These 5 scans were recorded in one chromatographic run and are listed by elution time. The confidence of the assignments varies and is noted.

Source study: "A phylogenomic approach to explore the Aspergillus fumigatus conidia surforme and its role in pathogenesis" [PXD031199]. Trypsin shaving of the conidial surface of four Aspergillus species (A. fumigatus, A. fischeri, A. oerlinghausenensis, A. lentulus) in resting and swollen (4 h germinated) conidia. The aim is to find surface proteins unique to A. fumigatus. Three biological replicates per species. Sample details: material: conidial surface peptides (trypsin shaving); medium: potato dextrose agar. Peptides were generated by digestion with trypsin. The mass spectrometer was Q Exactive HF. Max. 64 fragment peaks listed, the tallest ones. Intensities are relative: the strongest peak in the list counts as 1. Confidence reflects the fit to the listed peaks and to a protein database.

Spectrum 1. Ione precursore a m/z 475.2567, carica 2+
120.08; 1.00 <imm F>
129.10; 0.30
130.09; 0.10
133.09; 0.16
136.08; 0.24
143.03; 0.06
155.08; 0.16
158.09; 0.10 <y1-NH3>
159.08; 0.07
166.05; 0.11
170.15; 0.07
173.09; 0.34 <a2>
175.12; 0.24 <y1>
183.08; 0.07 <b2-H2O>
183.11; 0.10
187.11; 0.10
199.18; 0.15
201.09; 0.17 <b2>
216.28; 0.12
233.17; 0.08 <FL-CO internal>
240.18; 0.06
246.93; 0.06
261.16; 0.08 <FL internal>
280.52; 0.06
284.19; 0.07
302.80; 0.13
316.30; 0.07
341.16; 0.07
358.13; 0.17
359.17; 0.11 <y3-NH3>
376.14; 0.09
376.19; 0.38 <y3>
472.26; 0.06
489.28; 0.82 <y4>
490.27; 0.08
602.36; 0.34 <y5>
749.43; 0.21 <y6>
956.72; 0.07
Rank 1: EAFLINSR
Conf.: 90%
PTMs: none
Formula: C42H68N12O13

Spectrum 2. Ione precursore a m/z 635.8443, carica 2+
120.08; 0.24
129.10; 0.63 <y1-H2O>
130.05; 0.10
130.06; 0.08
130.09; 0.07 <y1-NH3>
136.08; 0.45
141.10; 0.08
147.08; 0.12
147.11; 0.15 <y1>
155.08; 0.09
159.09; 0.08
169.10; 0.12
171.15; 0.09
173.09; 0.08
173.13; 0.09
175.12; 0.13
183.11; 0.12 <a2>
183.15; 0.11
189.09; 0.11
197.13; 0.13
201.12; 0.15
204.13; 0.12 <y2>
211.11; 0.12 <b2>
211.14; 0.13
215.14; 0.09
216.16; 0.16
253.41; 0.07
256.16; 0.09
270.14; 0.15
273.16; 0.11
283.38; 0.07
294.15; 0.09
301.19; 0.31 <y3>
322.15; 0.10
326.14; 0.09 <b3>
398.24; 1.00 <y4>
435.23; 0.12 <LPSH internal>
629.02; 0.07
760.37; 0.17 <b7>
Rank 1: (pyro)-QVDLPSHIPPGK
Conf.: 85%
Lower-ranked matches: something else (prob. 15%)
PTMs: cyclisation to pyroglutamate on the N-terminus
Formula: C58H91N15O17

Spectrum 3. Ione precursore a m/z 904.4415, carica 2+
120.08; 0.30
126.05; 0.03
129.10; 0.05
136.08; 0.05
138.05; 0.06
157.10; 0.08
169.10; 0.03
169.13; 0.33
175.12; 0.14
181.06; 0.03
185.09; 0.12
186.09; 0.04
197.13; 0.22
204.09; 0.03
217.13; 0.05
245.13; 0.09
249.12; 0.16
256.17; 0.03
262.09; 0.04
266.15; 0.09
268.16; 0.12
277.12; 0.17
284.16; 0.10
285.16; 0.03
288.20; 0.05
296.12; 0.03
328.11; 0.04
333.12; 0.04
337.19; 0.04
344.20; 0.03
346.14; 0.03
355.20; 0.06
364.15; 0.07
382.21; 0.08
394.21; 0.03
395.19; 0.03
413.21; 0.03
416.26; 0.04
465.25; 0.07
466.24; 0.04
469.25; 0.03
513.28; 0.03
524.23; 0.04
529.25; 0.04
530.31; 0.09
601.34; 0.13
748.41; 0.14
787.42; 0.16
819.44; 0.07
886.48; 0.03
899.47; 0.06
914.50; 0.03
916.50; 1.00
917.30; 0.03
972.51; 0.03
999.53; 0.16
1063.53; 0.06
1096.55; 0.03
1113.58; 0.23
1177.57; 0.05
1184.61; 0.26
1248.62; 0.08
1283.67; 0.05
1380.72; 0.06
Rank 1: none found

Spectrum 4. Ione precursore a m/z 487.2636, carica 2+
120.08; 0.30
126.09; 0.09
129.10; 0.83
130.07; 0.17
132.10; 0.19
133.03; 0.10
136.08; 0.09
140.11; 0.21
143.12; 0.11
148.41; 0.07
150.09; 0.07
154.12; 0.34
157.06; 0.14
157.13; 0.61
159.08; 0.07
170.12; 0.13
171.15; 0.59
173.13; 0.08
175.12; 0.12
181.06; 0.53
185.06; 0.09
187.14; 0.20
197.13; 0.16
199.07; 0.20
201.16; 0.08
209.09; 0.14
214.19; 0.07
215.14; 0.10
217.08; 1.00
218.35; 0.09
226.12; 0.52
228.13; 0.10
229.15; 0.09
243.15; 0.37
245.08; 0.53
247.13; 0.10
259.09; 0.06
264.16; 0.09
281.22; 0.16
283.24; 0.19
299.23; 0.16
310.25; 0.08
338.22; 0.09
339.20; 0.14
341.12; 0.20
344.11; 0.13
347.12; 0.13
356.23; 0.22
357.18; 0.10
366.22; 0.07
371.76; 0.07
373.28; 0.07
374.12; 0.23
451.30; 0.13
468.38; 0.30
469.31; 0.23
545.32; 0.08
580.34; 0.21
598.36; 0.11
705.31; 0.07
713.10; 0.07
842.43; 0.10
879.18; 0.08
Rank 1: unknown

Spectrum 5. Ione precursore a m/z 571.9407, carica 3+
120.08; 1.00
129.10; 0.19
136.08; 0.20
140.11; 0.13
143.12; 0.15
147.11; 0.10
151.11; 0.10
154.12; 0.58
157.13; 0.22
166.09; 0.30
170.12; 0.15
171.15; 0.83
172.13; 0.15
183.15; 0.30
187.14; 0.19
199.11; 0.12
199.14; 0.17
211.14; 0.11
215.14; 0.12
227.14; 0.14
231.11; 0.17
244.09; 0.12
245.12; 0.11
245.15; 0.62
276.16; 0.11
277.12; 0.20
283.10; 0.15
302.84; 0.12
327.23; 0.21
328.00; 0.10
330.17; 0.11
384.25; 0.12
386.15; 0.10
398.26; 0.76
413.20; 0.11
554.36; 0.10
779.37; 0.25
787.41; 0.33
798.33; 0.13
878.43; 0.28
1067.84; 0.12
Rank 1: none found